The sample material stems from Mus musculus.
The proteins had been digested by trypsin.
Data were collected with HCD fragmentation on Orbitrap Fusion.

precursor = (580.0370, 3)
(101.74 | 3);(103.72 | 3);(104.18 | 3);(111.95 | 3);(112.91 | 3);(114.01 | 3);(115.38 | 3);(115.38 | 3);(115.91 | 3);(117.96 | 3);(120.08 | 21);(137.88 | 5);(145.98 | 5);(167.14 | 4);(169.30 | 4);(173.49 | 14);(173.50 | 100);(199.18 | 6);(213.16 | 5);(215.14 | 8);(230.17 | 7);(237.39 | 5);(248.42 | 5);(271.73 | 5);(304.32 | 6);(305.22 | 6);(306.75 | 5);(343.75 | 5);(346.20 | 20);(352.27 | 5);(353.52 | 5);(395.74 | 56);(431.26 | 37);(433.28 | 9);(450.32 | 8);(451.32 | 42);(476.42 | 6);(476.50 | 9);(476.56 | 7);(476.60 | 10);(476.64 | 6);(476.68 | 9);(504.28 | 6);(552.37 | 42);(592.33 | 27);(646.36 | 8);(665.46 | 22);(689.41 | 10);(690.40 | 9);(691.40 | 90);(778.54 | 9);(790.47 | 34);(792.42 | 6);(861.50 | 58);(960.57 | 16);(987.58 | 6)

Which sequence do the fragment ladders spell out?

The neutral mass is 1737.089 Da for the 3+ precursor at m/z 580.0370.

y-ion ladder, read starting at the C-terminus, from H2O plus a proton (19.018):
y1 451.32: +432.30 = K(+304.21)
y2 552.37: +101.05 = T
y3 665.46: +113.09 = L/I
y4 778.54: +113.08 = L/I
Difference between MH+ and the last y ion: 959.56 = a gap of unknown composition

Stepping through the b ions from the N-terminus, beginning from a proton (1.007):
b(n) 592.33: +591.32 = a mass that would fit T + W, after taking off the terminal +304.21
b(n) 691.40: +99.07 = V
b(n) 790.47: +99.07 = V
b(n) 861.50: +71.03 = A
b(n) 960.57: +99.07 = V

Sequence with mass gaps: <gap 591.32>VVAVLLTK[TMTpro]. L is written for L/I.

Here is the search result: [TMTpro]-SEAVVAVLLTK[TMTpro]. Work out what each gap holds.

[TMTpro]-SEA accounts for the 591.32 gap (calc. 591.319).
Calculated mass 1737.090 Da; observed 1737.089 Da.

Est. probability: 99%
Peak identities: 213.16 internal VL | 215.14 internal LT | 305.22 cleaved tag | 451.32 y1 | 552.37 y2 | 592.33 b3 | 665.46 y3 | 691.40 b4 | 778.54 y4 | 790.47 b5 | 861.50 b6 | 960.57 b7